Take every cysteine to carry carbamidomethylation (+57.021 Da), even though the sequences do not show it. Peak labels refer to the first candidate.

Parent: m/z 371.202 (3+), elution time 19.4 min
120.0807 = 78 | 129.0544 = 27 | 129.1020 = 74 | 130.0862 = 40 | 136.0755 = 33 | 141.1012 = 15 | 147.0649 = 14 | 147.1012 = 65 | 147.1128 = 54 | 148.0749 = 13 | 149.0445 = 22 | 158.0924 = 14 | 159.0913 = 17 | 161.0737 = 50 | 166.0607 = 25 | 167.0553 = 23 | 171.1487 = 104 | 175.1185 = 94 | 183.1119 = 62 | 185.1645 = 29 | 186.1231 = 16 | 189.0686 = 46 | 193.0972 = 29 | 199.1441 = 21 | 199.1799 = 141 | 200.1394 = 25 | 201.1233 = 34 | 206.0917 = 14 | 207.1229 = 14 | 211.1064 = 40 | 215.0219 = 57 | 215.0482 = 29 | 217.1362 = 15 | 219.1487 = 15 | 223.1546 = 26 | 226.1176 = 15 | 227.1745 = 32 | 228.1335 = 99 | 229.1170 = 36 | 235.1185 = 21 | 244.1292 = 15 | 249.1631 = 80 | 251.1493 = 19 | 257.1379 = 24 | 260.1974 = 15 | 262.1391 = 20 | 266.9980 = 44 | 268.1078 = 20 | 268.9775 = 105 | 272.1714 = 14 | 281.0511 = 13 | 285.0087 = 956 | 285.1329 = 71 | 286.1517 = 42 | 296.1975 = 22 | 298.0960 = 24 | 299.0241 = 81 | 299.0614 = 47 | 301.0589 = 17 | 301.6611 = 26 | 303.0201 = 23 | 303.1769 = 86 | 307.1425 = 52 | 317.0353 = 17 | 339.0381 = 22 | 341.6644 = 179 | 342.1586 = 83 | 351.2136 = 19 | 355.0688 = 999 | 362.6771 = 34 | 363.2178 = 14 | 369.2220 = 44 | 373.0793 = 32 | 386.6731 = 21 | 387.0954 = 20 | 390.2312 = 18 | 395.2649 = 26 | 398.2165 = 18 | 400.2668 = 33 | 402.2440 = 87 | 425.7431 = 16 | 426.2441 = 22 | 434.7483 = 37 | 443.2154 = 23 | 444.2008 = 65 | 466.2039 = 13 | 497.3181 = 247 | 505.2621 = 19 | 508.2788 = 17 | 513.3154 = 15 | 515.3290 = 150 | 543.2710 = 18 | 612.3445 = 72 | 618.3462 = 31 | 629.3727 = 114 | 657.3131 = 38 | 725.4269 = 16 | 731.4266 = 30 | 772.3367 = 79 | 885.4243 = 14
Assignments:
* 129.1020 = y1-H2O+
* 130.0862 = y1-NH3+
* 147.1128 = y1+
* 199.1799 = a2+
* 227.1745 = b2+
* 307.1425 = y2+
* 386.6731 = y6++
* 443.2154 = y7++
* 444.2008 = y3+
* 543.2710 = y4+
* 657.3131 = y5+
* 772.3367 = y6+
* 885.4243 = y7+
Hits:
1. ILLDNVHCK [strong]
Chemical formula: C48H82N14O14S
Explained intensity: 11%
Bond coverage: 7 of 8
Taxon: Mus musculus
Stretches of unproven order: none

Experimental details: Sample: Mus musculus. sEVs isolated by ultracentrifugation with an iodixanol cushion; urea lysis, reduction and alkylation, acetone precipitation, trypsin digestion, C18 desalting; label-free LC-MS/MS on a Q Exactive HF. Conditions of this sample: material: prostate tissue small extracellular vesicles; extract: ultracentrifugation with iodixanol density cushion. The peptides come from proteins digested with trypsin. How were the spectra acquired? On Q Exactive HF, using HCD.